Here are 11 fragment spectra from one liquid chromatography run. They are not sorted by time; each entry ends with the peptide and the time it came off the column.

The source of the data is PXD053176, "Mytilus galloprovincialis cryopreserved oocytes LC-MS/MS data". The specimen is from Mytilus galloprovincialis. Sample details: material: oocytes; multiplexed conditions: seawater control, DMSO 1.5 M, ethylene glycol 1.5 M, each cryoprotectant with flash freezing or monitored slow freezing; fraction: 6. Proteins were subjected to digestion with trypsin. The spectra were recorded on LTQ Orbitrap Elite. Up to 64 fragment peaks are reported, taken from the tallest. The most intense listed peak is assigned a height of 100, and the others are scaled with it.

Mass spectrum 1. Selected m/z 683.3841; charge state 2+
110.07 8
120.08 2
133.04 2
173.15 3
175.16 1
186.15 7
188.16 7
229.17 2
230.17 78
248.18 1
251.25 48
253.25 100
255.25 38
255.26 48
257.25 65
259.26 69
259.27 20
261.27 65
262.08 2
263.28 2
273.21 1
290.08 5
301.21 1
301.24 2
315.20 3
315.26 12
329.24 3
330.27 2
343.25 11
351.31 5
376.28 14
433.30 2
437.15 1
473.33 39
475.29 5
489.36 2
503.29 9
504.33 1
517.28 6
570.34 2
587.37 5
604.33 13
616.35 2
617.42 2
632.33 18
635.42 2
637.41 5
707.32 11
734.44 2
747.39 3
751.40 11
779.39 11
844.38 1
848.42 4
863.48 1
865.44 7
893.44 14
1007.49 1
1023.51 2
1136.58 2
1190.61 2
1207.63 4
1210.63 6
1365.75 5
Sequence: [TMT6plex]-LC[Carbamidomethyl]EFNPK[TMT6plex] (near certain, 99%)
Peak labels:
120.08	imm(F)
133.04	imm(C(cam))
230.17	tag ion
315.26	a1
343.25	b1
376.28	y1
473.33	y2
475.29	a2
503.29	b2
570.34	y3-NH3
587.37	y3
604.33	a3
632.33	b3
734.44	y4
751.40	a4
779.39	b4
863.48	y5
865.44	a5
893.44	b5
1023.51	y6
RT (min): 103.9

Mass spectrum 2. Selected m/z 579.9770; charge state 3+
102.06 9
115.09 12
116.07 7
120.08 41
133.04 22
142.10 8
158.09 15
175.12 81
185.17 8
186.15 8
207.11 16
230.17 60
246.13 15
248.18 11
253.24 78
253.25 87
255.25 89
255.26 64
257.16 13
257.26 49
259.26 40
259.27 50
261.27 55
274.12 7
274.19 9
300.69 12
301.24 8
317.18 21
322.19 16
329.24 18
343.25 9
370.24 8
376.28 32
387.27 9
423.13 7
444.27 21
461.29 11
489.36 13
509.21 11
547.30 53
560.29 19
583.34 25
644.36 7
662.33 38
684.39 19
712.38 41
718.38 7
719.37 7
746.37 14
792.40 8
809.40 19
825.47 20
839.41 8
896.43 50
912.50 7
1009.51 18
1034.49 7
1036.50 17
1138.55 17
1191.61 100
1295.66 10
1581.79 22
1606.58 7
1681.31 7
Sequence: [TMT6plex]-VDRELSFDC[Carbamidomethyl]LVR (near certain, 99%)
Peak labels:
102.06	imm(E)
120.08	imm(F)
133.04	imm(C(cam))
158.09	y1-NH3
175.12	y1
230.17	tag ion
257.16	y2-NH3
274.19	y2
300.69	b3++
301.24	a1
329.24	b1
370.24	y3-NH3
387.27	y3
423.13	internal FDC[Carbamidomethyl]
444.27	b2
547.30	y4
583.34	b3-NH3
662.33	y5
712.38	b4-NH3
809.40	y6
825.47	b5-NH3
896.43	y7
912.50	b6-NH3
1009.51	y8
1138.55	y9
1191.61	b8
RT (min): 120.1

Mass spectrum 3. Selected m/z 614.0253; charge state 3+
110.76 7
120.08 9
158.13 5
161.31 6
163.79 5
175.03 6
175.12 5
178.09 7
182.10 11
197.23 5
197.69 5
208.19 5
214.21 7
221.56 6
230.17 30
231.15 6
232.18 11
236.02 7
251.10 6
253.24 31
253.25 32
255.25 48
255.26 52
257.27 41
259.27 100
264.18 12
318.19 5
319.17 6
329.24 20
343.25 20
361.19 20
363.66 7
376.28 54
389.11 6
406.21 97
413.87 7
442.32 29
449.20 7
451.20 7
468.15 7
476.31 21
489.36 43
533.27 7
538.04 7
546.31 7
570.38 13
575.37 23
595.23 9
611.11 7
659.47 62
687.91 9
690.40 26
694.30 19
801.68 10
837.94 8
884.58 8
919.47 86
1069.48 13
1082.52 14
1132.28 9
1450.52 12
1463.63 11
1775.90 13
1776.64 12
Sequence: [TMT6plex]-VFVDGGDYVGLLK[TMT6plex] (near certain, 99%)
Peak labels:
120.08	imm(F)
230.17	tag ion
329.24	b1
376.28	y1
476.31	b2
489.36	y2
575.37	b3
659.47	y4
690.40	b4
919.47	b7
RT (min): 164.4

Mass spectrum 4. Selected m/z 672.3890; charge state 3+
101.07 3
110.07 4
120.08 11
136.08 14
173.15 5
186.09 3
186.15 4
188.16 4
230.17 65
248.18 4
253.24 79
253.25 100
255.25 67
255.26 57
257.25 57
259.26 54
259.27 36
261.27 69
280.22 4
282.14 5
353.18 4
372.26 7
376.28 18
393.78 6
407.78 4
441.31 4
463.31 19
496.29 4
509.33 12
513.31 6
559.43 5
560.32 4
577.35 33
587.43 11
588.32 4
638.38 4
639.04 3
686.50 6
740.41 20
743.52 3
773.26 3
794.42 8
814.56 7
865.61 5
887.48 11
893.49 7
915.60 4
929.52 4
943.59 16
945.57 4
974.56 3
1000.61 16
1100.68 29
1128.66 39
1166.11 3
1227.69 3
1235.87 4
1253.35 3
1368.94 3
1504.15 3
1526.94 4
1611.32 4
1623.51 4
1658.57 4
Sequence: [TMT6plex]-K[TMT6plex]VGAEGQFYNSK[TMT6plex] (near certain, 99%)
Peak labels:
101.07	imm(Q)
120.08	imm(F)
136.08	imm(Y)
230.17	tag ion
372.26	b3++
376.28	y1
407.78	b4++
463.31	y2
559.43	a1
560.32	y3-NH3
577.35	y3
587.43	b1
638.38	b8++
686.50	b2
740.41	y4
743.52	b3
814.56	b4
887.48	y5
915.60	a5
943.59	b5
1000.61	b6
1100.68	a7
1128.66	b7
RT (min): 84.4

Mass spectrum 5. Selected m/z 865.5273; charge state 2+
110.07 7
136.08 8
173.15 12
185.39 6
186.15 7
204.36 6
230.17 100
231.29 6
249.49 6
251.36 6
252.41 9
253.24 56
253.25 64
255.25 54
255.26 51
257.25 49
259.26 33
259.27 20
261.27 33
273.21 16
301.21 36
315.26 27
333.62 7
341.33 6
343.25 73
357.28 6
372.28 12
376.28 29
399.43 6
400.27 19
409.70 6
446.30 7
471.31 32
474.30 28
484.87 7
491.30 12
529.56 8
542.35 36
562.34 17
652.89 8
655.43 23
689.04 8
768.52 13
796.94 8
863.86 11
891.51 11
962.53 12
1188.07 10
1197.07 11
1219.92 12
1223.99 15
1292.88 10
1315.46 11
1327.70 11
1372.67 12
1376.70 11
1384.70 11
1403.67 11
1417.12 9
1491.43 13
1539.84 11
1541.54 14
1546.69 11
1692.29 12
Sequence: [TMT6plex]-AVAALLAITDADK[TMT6plex] (near certain, 99%)
Peak labels:
230.17	tag ion
273.21	a1
301.21	b1
372.28	a2
376.28	y1
400.27	b2
471.31	b3
491.30	y2
542.35	b4
562.34	y3
655.43	b5
768.52	b6
962.53	y7
RT (min): 166.0

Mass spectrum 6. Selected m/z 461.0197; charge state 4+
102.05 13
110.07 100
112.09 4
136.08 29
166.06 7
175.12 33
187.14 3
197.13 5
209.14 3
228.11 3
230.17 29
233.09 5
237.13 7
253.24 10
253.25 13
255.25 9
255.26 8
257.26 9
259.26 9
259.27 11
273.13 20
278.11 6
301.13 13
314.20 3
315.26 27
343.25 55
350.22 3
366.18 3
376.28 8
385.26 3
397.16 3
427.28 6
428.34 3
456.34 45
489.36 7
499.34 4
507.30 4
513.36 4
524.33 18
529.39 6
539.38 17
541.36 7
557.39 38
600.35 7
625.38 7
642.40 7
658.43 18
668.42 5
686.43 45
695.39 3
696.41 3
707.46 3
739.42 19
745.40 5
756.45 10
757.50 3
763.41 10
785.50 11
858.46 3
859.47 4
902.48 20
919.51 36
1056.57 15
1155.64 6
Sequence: [TMT6plex]-ILTEVHYNTPLRR (near certain, 99%)
Peak labels:
102.05	imm(E)
110.07	imm(H)
112.09	imm(R-NH3)
136.08	imm(Y)
175.12	y1
209.14	internal VH-CO
230.17	tag ion
237.13	internal VH
273.13	internal HY-CO
278.11	internal YN
301.13	internal HY
314.20	y2-NH3
315.26	a1
343.25	b1
366.18	internal EVH
427.28	y3-NH3
428.34	a2
456.34	b2
524.33	y4-NH3
529.39	a3
539.38	b3-H2O
541.36	y4
557.39	b3
625.38	y5-NH3
642.40	y5
658.43	a4
668.42	b4-H2O
686.43	b4
739.42	y6-NH3
756.45	y6
757.50	a5
785.50	b5
902.48	y7-NH3
919.51	y7
1056.57	y8
1155.64	y9
RT (min): 93.1

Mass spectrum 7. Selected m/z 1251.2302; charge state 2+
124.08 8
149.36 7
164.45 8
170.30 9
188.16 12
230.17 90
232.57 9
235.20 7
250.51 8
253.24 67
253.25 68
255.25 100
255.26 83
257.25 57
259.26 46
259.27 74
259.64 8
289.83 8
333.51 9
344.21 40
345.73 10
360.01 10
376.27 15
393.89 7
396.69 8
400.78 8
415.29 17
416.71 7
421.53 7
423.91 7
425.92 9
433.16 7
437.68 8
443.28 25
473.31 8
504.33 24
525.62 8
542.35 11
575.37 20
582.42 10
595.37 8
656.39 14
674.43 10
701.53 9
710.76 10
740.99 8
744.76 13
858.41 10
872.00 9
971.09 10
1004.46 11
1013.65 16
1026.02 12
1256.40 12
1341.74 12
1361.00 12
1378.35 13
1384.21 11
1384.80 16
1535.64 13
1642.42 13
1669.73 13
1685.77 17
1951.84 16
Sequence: [TMT6plex]-NVVNK[TMT6plex]LEEISNEVAQK[TMT6plex] (near certain, 99%)
Peak labels:
230.17	tag ion
344.21	b1
376.27	y1
415.29	a2
443.28	b2
504.33	y2
542.35	b3
575.37	y3
656.39	b4
1013.65	b5
RT (min): 153.1

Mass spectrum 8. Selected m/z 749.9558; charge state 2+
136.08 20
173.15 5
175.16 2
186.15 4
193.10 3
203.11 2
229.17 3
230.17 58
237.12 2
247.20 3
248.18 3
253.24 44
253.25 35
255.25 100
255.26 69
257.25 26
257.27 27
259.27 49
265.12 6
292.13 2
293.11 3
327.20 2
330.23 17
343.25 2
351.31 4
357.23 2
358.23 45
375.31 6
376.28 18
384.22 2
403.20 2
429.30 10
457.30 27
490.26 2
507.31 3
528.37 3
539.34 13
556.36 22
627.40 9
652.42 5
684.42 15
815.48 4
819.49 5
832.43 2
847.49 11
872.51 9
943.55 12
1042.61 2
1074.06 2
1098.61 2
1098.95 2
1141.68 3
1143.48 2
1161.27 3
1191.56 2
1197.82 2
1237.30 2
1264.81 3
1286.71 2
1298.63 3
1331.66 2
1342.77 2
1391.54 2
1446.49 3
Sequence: [TMT6plex]-QVVAGYIYK[TMT6plex] (near certain, 99%)
Peak labels:
136.08	imm(Y)
230.17	tag ion
292.13	internal AGY
327.20	internal VVAG
330.23	a1
358.23	b1
376.28	y1
429.30	a2
457.30	b2
528.37	a3
539.34	y2
556.36	b3
627.40	b4
652.42	y3
684.42	b5
815.48	y4
819.49	a6
847.49	b6
872.51	y5
943.55	y6
1042.61	y7
1141.68	y8
RT (min): 111.5

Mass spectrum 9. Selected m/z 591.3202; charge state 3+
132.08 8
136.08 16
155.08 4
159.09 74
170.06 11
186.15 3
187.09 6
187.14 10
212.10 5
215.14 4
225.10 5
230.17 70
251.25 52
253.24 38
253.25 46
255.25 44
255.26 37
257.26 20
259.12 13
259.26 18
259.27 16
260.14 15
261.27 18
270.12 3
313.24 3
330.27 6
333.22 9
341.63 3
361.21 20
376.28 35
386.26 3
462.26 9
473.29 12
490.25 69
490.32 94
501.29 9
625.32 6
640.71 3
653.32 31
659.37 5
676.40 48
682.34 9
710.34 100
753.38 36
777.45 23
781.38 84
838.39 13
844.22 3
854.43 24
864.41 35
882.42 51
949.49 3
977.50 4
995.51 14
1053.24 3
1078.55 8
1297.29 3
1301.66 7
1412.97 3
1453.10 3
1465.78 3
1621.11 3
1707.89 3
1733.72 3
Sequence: [TMT6plex]-MEYGATLTWNK[TMT6plex] (near certain, 99%)
Peak labels:
136.08	imm(Y)
159.09	imm(W)
187.14	internal TL-CO
215.14	internal TL
230.17	tag ion
333.22	a1
361.21	b1
376.28	y1
462.26	a2
473.29	y2-NH3
490.25	b2
490.32	y2
625.32	a3
653.32	b3
659.37	y3-NH3
676.40	y3
682.34	a4
710.34	b4
753.38	a5
777.45	y4
781.38	b5
854.43	a6
864.41	b6-H2O
882.42	b6
977.50	b7-H2O
995.51	b7
1078.55	b8-H2O
RT (min): 130.7

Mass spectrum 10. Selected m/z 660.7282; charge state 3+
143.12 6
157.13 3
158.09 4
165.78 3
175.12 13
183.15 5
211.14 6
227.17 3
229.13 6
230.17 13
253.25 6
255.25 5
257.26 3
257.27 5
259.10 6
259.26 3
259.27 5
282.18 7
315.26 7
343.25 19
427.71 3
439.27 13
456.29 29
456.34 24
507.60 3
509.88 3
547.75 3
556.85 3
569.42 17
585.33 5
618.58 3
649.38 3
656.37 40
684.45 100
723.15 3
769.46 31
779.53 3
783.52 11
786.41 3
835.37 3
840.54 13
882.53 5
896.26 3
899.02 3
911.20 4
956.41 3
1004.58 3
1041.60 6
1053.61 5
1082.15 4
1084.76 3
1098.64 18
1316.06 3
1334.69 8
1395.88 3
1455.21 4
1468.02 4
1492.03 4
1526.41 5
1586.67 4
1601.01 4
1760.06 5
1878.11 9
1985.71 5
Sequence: [TMT6plex]-LILDVGSGGGIIAEPLAR (near certain, 99%)
Peak labels:
158.09	y1-NH3
175.12	y1
183.15	internal PL-CO
211.14	internal PL
227.17	internal IL
229.13	y2-NH3
230.17	tag ion
259.10	internal GSGG
282.18	internal PLA
315.26	a1
343.25	b1
439.27	y4-NH3
456.29	y4
456.34	b2
569.42	b3
585.33	y5
656.37	y6
684.45	b4
769.46	y7
783.52	b5
840.54	b6
882.53	y8
1053.61	y11
1098.64	b10
RT (min): 169.3

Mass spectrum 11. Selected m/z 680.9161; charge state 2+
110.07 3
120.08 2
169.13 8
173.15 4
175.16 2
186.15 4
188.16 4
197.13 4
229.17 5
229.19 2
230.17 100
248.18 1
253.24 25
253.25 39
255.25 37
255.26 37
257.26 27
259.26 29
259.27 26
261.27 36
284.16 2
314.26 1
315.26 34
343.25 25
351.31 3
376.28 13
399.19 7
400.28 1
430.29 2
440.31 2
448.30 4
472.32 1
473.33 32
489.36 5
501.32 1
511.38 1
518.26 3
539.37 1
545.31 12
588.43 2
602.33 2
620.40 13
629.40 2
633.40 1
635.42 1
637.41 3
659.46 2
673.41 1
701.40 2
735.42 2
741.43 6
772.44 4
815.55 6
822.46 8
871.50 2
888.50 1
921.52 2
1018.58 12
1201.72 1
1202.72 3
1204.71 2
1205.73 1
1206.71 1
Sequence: [TMT6plex]-IPVSDFPK[TMT6plex] (near certain, 99%)
Peak labels:
120.08	imm(F)
230.17	tag ion
284.16	internal PVS
315.26	a1
343.25	b1
376.28	y1
399.19	internal PVSD
440.31	b2
473.33	y2
511.38	a3
539.37	b3
620.40	y3
735.42	y4
741.43	b5
822.46	y5
888.50	b6
921.52	y6
1018.58	y7
RT (min): 121.4